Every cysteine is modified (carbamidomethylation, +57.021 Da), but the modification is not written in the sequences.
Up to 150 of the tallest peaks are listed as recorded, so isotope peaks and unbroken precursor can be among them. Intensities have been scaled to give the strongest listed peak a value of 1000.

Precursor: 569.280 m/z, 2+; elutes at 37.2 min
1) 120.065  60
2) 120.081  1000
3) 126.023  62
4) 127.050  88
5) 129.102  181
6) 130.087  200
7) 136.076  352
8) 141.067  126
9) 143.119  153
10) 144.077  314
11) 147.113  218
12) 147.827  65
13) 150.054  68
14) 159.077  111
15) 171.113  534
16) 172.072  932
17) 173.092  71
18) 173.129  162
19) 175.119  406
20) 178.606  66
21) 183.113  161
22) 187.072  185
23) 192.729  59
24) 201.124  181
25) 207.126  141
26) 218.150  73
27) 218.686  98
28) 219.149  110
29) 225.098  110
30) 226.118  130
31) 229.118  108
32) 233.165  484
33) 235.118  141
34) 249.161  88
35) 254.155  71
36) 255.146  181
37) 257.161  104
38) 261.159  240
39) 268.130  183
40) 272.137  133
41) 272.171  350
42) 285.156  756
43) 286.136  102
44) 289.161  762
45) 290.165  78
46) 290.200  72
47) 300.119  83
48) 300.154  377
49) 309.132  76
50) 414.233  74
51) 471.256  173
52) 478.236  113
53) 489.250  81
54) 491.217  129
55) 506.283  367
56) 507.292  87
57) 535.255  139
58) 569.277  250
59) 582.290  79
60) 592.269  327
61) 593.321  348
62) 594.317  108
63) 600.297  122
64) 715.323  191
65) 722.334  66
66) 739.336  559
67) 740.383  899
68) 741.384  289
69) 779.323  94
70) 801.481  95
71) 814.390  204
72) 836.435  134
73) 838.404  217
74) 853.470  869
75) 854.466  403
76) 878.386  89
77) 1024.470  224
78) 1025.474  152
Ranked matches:
  IGEVFTSDNR: 0.99
Modifications: none
Monoisotopic mass: 1136.5462 Da
Share of listed intensity explained: 30%
Cleavages seen: 8 of 9
From protein: Succinate-semialdehyde dehydrogenase (gabD, B4F284)
Protein's organism: Proteus mirabilis
Observed mass: 1136.545 Da
Order not fixed by the main ion series: S7-D8
Assignments: Imm-F = 120.081 | y2 = 289.161 | y6 = 739.336 | b2 = 171.113 | y1 = 175.119 | b3 = 300.154 | y5 = 592.269 | precursor 2+ = 569.277 | y9 = 1024.470 | y7 = 838.404 | a2 = 143.119 | y9 M+1 = 1025.474 | y2-NH3 = 272.137 | y4 = 491.217 | y2 M+1 = 290.165
Probably mixed in: NGIIFSPHPR/2 at m/z 569.31, with b2 = 172.072 | y2 = 272.171 | b3 = 285.156 | y4 = 506.283 | y6 = 740.383 | y7 = 853.470

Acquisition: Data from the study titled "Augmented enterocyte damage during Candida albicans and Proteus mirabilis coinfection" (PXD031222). The study's record names Candida albicans and Proteus mirabilis HI4320. Sample details: strain: HI4320; medium: KBM cell culture medium; treatment: none (unconditioned medium); time: 5 h. The peptides result from digestion with trypsin. Spectrometer: Q Exactive HF.